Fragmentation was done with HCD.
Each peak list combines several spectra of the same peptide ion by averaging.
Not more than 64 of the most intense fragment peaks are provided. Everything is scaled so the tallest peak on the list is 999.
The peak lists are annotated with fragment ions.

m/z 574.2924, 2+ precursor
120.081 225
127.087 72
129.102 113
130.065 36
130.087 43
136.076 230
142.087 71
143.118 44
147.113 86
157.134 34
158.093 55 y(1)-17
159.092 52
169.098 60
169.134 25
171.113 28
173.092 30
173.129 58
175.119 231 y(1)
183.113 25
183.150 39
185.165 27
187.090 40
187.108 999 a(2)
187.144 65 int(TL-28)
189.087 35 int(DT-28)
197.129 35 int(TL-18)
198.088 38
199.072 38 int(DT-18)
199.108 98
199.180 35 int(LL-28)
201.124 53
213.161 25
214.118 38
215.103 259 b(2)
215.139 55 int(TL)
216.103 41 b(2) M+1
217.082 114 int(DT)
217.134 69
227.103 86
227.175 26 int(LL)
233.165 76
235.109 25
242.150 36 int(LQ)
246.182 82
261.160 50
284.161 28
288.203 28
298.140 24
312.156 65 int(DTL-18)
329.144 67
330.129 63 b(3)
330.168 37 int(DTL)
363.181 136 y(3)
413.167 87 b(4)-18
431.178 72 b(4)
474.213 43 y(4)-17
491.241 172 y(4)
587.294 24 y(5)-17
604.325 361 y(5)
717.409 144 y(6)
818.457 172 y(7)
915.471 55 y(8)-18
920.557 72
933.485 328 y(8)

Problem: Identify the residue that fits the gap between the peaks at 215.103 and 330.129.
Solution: Gap 115.026: aspartate (D), residue mass 115.027.

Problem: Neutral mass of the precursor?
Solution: 1146.570 Da; that is (m/z − 1.00728) times 2.

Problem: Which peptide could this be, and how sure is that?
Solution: DVDTLLQGMR, probability 99%

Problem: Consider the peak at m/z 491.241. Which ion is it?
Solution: m/z 491.241 is assigned as y(4), that is, the last 4 residues (QGMR), charge 1+.

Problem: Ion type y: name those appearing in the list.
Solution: y1, y3, y4, y5, y6, y7 and y8.